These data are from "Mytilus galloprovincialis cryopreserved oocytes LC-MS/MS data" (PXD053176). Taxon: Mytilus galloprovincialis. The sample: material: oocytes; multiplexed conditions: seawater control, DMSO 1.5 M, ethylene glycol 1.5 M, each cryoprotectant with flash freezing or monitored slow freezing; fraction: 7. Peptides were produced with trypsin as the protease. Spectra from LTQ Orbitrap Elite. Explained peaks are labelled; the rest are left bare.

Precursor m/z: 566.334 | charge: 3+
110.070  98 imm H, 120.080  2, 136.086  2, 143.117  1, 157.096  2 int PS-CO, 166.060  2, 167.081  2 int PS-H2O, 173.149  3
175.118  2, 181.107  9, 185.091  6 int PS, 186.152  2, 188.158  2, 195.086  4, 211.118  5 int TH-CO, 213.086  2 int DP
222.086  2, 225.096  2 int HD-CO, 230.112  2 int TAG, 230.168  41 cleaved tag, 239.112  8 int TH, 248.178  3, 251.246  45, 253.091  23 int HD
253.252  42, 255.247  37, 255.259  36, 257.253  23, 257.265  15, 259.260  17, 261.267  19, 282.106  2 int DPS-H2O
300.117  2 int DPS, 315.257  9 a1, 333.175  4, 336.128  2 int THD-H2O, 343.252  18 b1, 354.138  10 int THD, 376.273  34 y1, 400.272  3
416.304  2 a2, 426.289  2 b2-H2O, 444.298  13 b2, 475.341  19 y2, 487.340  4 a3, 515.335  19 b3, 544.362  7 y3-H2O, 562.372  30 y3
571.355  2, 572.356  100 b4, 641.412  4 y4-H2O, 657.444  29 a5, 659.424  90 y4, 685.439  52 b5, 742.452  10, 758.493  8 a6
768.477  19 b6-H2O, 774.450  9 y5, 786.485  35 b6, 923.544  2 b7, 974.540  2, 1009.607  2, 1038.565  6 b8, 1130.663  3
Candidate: (tmt)-LTAGITHDPSVK(tmt)
Confidence in the match: high
Bonds covered: 11 of 11 | Source protein: VWFD domain-containing protein (MGAL_10B042482, A0A8B6HNU7) | Taxon: Mytilus galloprovincialis | Measured neutral mass: 1695.980 Da